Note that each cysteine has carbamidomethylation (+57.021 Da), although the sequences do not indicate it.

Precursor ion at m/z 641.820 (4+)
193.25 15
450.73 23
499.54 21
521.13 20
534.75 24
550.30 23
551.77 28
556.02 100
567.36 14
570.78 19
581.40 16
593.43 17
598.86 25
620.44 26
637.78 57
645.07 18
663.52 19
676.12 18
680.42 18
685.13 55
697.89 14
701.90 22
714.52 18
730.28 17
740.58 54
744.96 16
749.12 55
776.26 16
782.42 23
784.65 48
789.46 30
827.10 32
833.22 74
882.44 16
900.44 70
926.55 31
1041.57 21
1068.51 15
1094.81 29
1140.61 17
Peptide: GYIKHN(deam)GEPAQEVVDHGQGVAVMK
Assignment confidence: medium
Ions assigned:
- y8+, 789.46
- y9+, 926.55
- y10+, 1041.57
- y11+, 1140.61
- y11++, 570.78
- y12++, 620.44
- y13++, 685.13
- y14++, 749.12
- y15++, 784.65
- y16++, 833.22
- y16+++, 556.02
- y20+++, 701.90
- y22+++, 782.42
- b8+, 900.44
- b8++, 450.73
- b10+, 1068.51
- b10++, 534.75
- b12++, 663.52
- b21++, 1094.81
- b21+++, 730.28
- y13-H2O++, 676.12
- b5-H2O+, 581.40
- b8-H2O+, 882.44
- b9++ or y14+++, 499.54
- b11++ or y17+++, 598.86
- b6+ or y7-H2O+, 714.52

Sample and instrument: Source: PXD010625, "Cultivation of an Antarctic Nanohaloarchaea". Recorded for this sample: run type: fraction series; organism: Candidatus Nanohaloarchaeum antarcticus with Halorubrum lacusprofundi (enrichment co-culture); material: cells (whole cell protein extract); extract: SDS-PAGE gel slice, in-gel trypsin digest; fraction: gel slice below 52 kDa. Peptides were generated by digestion with trypsin. Instrument | Orbitrap Fusion Lumos. Fragments were measured at unit resolution, so match them within 0.5 m/z.